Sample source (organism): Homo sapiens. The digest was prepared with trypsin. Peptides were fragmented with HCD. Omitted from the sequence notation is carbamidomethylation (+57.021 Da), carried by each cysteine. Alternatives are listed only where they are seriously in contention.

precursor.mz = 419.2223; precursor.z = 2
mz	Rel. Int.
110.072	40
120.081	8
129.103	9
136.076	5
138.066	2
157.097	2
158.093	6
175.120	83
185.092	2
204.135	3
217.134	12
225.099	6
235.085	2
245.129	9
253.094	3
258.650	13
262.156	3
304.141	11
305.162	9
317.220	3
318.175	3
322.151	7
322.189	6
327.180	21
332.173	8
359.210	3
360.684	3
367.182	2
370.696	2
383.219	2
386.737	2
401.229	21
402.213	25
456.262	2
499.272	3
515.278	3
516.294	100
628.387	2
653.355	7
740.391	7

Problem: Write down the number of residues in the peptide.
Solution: Residue count: 7.

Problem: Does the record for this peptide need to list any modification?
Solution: No reportable modification.

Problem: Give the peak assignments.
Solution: immonium H (110.072), immonium F (120.081), a2 (157.097), y1-17 (158.093), y1 (175.120), b2 (185.092), internal-PF-28 (217.134), internal-SH (225.099), internal-PF (245.129), y4^2 (258.650), b3-18 (304.141), y2-17 (305.162), b3 (322.151), y2 (322.189), y5^2 (327.180), internal-HPP (332.173), y6^2 (370.696), y3-18 (401.229), y3-17 (402.213), y4-17 (499.272), y4 (516.294), y5 (653.355), y6 (740.391)

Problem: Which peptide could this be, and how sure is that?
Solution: {"PSHPPFR": "98%"}

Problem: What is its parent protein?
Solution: Immunoglobulin-like domain-containing receptor 1 (ILDR1, Q86SU0), residues 434 to 440.